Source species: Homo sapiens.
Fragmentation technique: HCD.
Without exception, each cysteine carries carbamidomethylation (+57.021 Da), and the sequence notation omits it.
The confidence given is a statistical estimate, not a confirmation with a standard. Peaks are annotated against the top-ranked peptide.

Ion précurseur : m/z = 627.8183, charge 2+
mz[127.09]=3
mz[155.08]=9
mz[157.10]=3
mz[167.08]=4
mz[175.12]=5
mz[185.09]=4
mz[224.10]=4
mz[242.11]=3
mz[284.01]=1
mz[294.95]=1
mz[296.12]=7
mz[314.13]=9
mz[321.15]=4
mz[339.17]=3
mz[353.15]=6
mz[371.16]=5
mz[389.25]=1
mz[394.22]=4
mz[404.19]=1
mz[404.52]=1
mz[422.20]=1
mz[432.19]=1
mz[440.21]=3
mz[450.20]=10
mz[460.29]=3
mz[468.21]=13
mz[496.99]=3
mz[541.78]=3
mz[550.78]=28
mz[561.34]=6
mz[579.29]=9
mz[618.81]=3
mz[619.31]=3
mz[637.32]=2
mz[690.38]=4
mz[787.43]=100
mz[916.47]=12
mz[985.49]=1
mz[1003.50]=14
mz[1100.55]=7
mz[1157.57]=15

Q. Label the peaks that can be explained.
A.
| m/z | ion |
|---|---|
| 175.12 | y1 +R |
| 389.25 | y3 +TL |
| 460.29 | y4 +A |
| 561.34 | y5 +T |
| 690.38 | y6 +E |
| 787.43 | y7 +P |
| 394.22 | y7 2+ |
| 916.47 | y8 +E |
| 1003.50 | y9 +S |
| 1100.55 | y10 +P |
| 550.78 | y10 2+ |
| 1157.57 | y11 +G |
| 579.29 | y11 2+ |
| 155.08 | b2 +PG |
| 339.17 | b4 +PS |
| 468.21 | b5 +E |
| 985.49 | y9-H2O |
| 541.78 | y10-H2O 2+ |
| 321.15 | b4-H2O |
| 450.20 | b5-H2O |
| 127.09 | a2 |
| 440.21 | a5 |
| 618.81 | precursor-H2O 2+ |
| 157.10 | internal-PS-CO |
| 167.08 | internal-PS-H2O |
| 185.09 | internal-PS |
| 224.10 | internal-GPS-H2O |
| 242.11 | internal-GPS |
| 296.12 | internal-PSE-H2O |
| 314.13 | internal-PSE |
| 371.16 | internal-GPSE |
| 619.31 | precursor-H2O 2+ isotope |

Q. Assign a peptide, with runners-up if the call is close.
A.
1. PGPSEPETATLR, probability 99%